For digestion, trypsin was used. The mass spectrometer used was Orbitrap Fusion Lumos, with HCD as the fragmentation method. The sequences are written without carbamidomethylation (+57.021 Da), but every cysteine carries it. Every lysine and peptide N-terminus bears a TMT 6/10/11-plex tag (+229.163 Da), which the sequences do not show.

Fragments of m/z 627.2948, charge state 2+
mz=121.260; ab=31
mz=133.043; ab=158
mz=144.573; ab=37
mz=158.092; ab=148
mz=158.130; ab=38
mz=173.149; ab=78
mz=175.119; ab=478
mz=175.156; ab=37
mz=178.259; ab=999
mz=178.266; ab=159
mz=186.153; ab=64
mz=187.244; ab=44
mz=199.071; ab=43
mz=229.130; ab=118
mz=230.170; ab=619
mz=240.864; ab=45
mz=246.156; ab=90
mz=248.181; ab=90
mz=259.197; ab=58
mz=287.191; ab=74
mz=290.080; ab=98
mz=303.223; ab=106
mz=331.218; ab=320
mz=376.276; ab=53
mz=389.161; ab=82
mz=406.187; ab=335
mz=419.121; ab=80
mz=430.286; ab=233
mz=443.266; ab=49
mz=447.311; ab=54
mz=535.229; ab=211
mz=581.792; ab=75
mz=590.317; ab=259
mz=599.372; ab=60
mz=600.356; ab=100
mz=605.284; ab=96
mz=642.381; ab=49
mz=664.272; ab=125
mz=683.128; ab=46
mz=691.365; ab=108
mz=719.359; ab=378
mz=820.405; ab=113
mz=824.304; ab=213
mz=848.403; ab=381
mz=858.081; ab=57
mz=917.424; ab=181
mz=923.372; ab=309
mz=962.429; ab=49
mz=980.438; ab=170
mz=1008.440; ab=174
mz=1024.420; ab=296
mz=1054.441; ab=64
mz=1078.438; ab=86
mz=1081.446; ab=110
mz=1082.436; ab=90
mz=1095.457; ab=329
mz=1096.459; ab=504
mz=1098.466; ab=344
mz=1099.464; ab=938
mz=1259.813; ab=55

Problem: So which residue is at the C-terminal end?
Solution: Arginine, i.e. R.

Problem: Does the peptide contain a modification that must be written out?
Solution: No, none.

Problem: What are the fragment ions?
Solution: y1 at 175.119 | y2 at 246.156 | y3 at 406.187 | y4 at 535.229 | y5 at 664.272 | y6 at 824.304 | y7 at 923.372 | b1 at 331.218 | b2 at 430.286 | b3 at 590.317 | b4 at 719.359 | b5 at 848.403 | b6 at 1008.440 | y1-NH3 at 158.092 | y2-NH3 at 229.130 | y3-NH3 at 389.161 | a1 at 303.223 | a4 at 691.365 | a5 at 820.405 | a6 at 980.438 | int(CEE) at 419.121 | C(cam) immonium at 133.043 | intact tag at 230.170

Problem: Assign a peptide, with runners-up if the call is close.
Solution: TVCEECAR (prob. 99%)